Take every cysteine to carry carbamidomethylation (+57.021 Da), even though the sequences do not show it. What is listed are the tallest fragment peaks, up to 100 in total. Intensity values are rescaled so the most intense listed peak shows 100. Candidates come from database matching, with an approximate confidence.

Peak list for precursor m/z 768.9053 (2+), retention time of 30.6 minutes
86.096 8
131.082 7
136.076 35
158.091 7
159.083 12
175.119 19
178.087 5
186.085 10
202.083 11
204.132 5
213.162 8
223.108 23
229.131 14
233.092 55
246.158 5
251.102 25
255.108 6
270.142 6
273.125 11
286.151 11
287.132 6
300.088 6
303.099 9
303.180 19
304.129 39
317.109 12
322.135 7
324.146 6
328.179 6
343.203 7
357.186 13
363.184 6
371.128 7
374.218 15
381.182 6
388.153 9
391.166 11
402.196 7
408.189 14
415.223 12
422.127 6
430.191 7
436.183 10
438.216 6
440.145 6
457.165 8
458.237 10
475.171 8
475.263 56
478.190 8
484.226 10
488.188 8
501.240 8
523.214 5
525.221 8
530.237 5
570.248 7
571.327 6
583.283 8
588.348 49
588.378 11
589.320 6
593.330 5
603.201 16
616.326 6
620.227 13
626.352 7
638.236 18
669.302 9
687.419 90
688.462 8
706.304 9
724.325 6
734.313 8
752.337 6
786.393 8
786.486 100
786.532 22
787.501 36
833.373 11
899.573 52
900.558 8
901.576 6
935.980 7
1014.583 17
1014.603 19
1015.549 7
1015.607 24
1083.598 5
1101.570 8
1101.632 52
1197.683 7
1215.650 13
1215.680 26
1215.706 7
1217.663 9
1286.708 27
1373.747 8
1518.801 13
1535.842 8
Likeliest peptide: YSANSDIVVITAGAR (prob. 99%)
Mods: none
Formula: C66H109N19O23
Mass error: +1.1 ppm
Observed mass: 1535.796 Da
Peak identities:
* 175.119 = y1
* 246.158 = y2
* 303.180 = y3
* 374.218 = y4
* 475.263 = y5
* 588.348 = y6
* 687.419 = y7
* 786.486 = y8
* 899.573 = y9
* 1014.603 = y10
* 1101.632 = y11
* 1215.680 = y12
* 1286.708 = y13
* 1373.747 = y14
* 251.102 = b2
* 322.135 = b3
* 436.183 = b4
* 523.214 = b5
* 638.236 = b6
* 158.091 = y1-NH3
* 229.131 = y2-NH3
* 286.151 = y3-NH3
* 357.186 = y4-NH3
* 458.237 = y5-NH3
* 571.327 = y6-NH3
* 1083.598 = y11-H2O
* 233.092 = b2-H2O
* 304.129 = b3-H2O
* 620.227 = b6-H2O
* 734.313 = b7-NH3
* 833.373 = b8-NH3
* 223.108 = a2
* 408.189 = a4
* 202.083 = int. NS
* 213.162 = int. IV
* 317.109 = int. NSD
* 415.223 = int. SDIV
* 86.096 = L/I immonium
* 136.076 = Y immonium

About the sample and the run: The material is from Schistosoma haematobium. First in-depth proteomic characterisation of Schistosoma haematobium extracts that interact with the host: adult excretory/secretory products, adult tegument, egg excretory/secretory products and soluble egg antigens. Adult ES, tegument and egg ES were fractionated by OFFGEL electrophoresis into 24 fractions per replicate, while soluble egg antigen samples were digested in solution; numbers of replicates differ between extracts. Recorded for this sample: run type: fraction series; strain: Egyptian strain; extract: OFFGEL fraction, trypsin digest; fraction: 10. Cleaved with trypsin. MS used: TripleTOF 5600.